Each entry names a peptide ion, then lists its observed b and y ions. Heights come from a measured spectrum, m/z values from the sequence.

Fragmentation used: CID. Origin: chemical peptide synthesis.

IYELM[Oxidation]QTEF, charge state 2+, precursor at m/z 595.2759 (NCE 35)
277.155,230 = b2+
295.129,90 = y2+
396.177,130 = y3+
406.197,100 = b3+
519.281,140 = b4+
524.235,240 = y4+
666.317,260 = b5+
671.271,210 = y5+
784.355,100 = y6+
794.375,210 = b6+
895.423,220 = b7+
913.397,60 = y7+
1024.466,999 = b8+

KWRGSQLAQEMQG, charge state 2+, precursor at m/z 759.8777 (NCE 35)
335.138,92 = y3+
372.201,37 = b6++
428.743,19 = b7++
464.181,55 = y4+
471.283,92 = b3+
528.304,130 = b4+
592.240,92 = y5+
592.812,314 = b10++
602.791,37 = y11++
615.336,55 = b5+
658.332,629 = b11++
663.277,111 = y6+
695.830,185 = y12++
722.362,999 = b12++
743.395,314 = b6+
856.479,314 = b7+
904.419,19 = y8+
927.516,407 = b8+
1048.473,37 = y10+
1055.574,370 = b9+
1184.617,333 = b10+
1204.574,74 = y11+
1315.658,240 = b11+
1390.653,111 = y12+

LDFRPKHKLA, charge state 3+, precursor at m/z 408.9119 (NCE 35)
203.139,20 = y2+
229.118,190 = b2+
234.650,80 = y4++
266.648,20 = b4++
331.234,70 = y3+
347.224,40 = y6++
376.187,20 = b3+
379.221,360 = b6++
425.275,40 = y7++
468.293,70 = y4+
498.809,999 = y8++
511.798,130 = b8++
532.288,20 = b4+
556.322,739 = y9++
568.340,130 = b9++
693.441,20 = y6+
757.436,20 = b6+

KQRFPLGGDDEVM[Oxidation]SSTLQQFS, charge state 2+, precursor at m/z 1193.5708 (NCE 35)
413.262,48 = b3+
509.235,48 = y4+
560.330,143 = b4+
622.320,24 = y5+
723.367,24 = y6+
770.467,214 = b6+
810.399,48 = y7+
827.489,95 = b7+
884.510,71 = b8+
897.431,71 = y8+
939.457,143 = b17++
999.537,880 = b9+
1003.486,452 = b18++
1044.467,95 = y9+
1065.494,48 = y19++
1067.515,571 = b19++
1114.564,880 = b10+
1129.523,166 = y20++
1141.050,999 = b20++
1143.535,309 = y10+
1243.607,262 = b11+
1272.578,71 = y11+
1342.675,428 = b12+
1387.605,71 = y12+
1489.710,190 = b13+
1559.653,48 = y14+
1576.742,48 = b14+
1616.674,71 = y15+
1663.774,48 = b15+
1764.822,48 = b16+
1826.811,95 = y17+
1877.906,190 = b17+
1973.880,48 = y18+

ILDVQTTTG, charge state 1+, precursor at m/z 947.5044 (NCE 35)
342.202,62 = b3+
379.182,31 = y4+
441.271,78 = b4+
507.241,265 = y5+
569.329,453 = b5+
606.309,78 = y6+
670.377,531 = b6+
721.336,62 = y7+
771.425,859 = b7+
834.420,16 = y8+
872.472,999 = b8+

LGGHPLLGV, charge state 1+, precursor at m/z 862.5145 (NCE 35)
288.192,20 = y3+
365.193,120 = b4+
462.246,40 = b5+
498.329,340 = y5+
575.330,260 = b6+
635.388,30 = y6+
688.414,999 = b7+
692.409,50 = y7+
745.436,250 = b8+
749.430,20 = y8+

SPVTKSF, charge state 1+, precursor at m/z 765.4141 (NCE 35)
284.160,130 = b3+
381.213,150 = y3+
385.208,539 = b4+
482.261,300 = y4+
513.303,869 = b5+
581.329,60 = y5+
600.335,999 = b6+
678.382,20 = y6+

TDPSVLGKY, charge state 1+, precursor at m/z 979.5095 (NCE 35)
367.198,30 = y3+
480.282,50 = y4+
500.235,30 = b5+
579.350,20 = y5+
613.319,120 = b6+
670.341,80 = b7+
763.435,999 = y7+
798.436,50 = b8+

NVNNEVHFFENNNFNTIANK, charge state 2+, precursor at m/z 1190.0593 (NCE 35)
442.204,34 = b4+
445.277,102 = y4+
546.325,186 = y5+
571.247,203 = b5+
575.286,51 = y10++
615.781,51 = b10++
639.807,34 = y11++
660.367,102 = y6+
670.315,169 = b6+
672.802,51 = b11++
713.341,68 = y12++
729.823,102 = b12++
807.374,525 = b7+
855.405,288 = y14++
860.379,169 = b14++
904.939,119 = y15++
917.401,51 = b15++
921.479,576 = y8+
954.443,576 = b8+
967.924,68 = b16++
969.461,271 = y16++
1024.466,102 = b17++
1026.482,339 = y17++
1035.522,152 = y9+
1059.985,271 = b18++
1083.504,830 = y18++
1101.511,525 = b9+
1117.006,220 = b19++
1133.038,339 = y19++
1149.565,999 = y10+
1230.554,322 = b10+
1278.607,135 = y11+
1344.597,271 = b11+
1425.676,474 = y12+
1458.640,186 = b12+
1572.683,423 = b13+
1709.803,322 = y14+
1719.751,102 = b14+
1808.871,85 = y15+
1833.794,51 = b15+
1934.842,17 = b16+
1937.914,17 = y16+

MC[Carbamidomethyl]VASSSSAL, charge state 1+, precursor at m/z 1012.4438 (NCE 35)
391.147,79 = b3+
462.184,92 = b4+
464.235,26 = y5+
549.216,131 = b5+
551.267,197 = y6+
622.304,171 = y7+
636.248,145 = b6+
721.373,184 = y8+
723.280,171 = b7+
810.312,250 = b8+
881.403,999 = y9+

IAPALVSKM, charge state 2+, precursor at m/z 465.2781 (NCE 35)
150.058,60 = y1+
185.128,100 = b2+
278.153,20 = y2+
353.218,20 = b4+
365.185,30 = y3+
373.217,999 = y7++
390.753,80 = b8++
408.736,30 = y8++
565.371,90 = b6+
577.338,30 = y5+
648.375,10 = y6+
652.403,30 = b7+
745.428,370 = y7+
780.498,220 = b8+

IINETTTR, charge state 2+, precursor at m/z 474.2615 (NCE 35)
175.119,20 = y1+
227.175,270 = b2+
276.167,20 = y2+
341.218,50 = b3+
361.177,40 = y6++
377.214,60 = y3+
417.719,30 = y7++
478.262,20 = y4+
571.309,30 = b5+
607.305,100 = y5+
721.348,999 = y6+
834.432,40 = y7+

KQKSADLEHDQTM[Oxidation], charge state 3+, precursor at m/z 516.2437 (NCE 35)
166.053,80 = y1+
267.101,80 = y2+
329.680,100 = b6++
386.222,30 = b7++
388.648,20 = y6++
395.159,30 = y3+
450.743,60 = b8++
510.186,999 = y4+
576.786,110 = b10++
640.815,420 = b11++
647.245,30 = y5+
658.352,10 = b6+
691.339,939 = b12++
709.814,180 = y12++
776.288,20 = y6+
889.372,50 = y7+
900.479,20 = b8+

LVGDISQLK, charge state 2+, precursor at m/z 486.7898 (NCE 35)
213.160,210 = b2+
260.197,20 = y2+
270.181,20 = b3+
385.208,50 = b4+
388.255,20 = y3+
430.248,60 = y8++
475.287,140 = y4+
498.292,30 = b5+
585.324,20 = b6+
588.372,60 = y5+
703.398,30 = y6+
713.383,20 = b7+
760.420,999 = y7+
826.467,20 = b8+
859.488,30 = y8+